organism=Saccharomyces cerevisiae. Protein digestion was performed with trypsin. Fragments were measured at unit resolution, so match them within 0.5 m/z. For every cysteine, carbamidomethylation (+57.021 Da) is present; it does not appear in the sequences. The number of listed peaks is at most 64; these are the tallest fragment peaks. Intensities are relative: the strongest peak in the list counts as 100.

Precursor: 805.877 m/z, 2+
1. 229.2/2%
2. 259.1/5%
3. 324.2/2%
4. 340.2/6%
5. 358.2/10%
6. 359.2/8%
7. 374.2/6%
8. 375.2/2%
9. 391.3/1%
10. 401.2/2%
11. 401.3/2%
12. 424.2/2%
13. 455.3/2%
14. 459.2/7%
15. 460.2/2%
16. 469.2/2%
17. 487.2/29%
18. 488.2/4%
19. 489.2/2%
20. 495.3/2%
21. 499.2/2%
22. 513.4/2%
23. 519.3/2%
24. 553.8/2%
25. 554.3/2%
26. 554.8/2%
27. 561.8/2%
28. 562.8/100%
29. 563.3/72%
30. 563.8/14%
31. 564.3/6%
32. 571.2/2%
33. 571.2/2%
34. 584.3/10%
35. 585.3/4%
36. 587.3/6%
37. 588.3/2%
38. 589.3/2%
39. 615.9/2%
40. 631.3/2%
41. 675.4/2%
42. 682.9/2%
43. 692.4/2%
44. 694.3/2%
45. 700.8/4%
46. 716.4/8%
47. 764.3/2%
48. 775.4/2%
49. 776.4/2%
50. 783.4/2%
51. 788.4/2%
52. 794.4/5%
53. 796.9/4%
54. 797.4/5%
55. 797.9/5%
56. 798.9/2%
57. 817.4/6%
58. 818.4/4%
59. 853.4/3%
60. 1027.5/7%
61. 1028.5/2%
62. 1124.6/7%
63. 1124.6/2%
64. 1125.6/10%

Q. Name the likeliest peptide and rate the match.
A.
- LDEEPPLTEGEEPR (confident)

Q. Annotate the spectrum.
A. 562.8 [y10 2+], 487.2 [b4], 584.3 [b5], 358.2 [b3], 716.4 [y6], 1027.5 [y9], 459.2 [a4], 1124.6 [y10], 817.4 [y7], 340.2 [b3-H2O], 587.3 [y5], 794.4 [b7], 488.2 [b4 13C], 585.3 [b5 13C], 818.4 [y7 13C], 796.9 [prec-H2O 2+], 469.2 [b4-H2O], 401.3 [y3], 588.3 [y5 13C], 1028.5 [y9 13C]

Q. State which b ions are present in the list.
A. b3, b4, b5 and b7.

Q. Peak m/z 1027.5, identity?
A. The peak at m/z 1027.5 is assigned to y9, which represents the last 9 residues (PLTEGEEPR), charge 1+.

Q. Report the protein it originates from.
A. 1,3-beta-glucan synthase component FKS1 (FKS1, P38631), residues 1033 to 1046.

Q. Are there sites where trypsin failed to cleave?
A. Missed sites: 0.